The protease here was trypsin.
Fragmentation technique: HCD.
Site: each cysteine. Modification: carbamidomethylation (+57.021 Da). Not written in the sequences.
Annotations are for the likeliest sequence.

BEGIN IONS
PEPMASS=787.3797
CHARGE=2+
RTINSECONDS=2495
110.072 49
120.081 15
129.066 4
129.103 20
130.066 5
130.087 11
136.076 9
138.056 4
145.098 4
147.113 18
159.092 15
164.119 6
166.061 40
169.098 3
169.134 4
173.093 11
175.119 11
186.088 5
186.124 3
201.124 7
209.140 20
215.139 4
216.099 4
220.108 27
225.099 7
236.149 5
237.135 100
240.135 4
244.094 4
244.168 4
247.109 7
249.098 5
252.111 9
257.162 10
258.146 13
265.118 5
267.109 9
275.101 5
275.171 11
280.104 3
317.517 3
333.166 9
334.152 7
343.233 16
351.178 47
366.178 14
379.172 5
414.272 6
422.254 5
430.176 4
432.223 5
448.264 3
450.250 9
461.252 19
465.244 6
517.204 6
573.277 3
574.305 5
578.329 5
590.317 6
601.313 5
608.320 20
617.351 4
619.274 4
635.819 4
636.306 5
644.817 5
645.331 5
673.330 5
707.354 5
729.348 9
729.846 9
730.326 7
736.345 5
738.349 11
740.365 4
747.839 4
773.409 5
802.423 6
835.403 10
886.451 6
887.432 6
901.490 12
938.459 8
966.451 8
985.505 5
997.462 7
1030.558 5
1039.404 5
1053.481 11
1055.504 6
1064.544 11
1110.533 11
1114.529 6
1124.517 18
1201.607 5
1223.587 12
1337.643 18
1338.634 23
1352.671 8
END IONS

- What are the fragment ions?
  y1 +K 147.11
y2 +Q 275.17
y3 +W 461.25
y4 +F 608.32
y7 +AQM 938.46
y8 +D 1053.48
y9 +A 1124.52
y10 +V 1223.59
y11 +N 1337.64
b2 +VH 237.14
b3 +N 351.18
b4 +V 450.25
b6 +AD 636.31
b7 +A 707.35
b8 +Q 835.40
b9 +M 966.45
y1-H2O 129.10
y1-NH3 130.09
y2-H2O 257.16
y2-NH3 258.15
y12-NH3(2+) 729.35
b3-H2O 333.17
b3-NH3 334.15
b6-NH3 619.27
a2 209.14
a4 422.25
internal-HN 252.11
imm. H 110.07
imm. F 120.08
imm. W 159.09
y12-NH3(2+) isotope 729.85

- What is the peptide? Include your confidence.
  - VHNVADAQMFWQK, probability 90%

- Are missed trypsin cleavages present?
  Count: 0.

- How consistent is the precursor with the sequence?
  The mass error is -3.7 ppm, as the calculated m/z is 787.3826.

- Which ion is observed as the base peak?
  mz=237.135; ion=b2; description=the first 2 residues (VH), charge 1+

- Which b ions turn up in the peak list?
  b2, b3, b4, b6, b7, b8 and b9.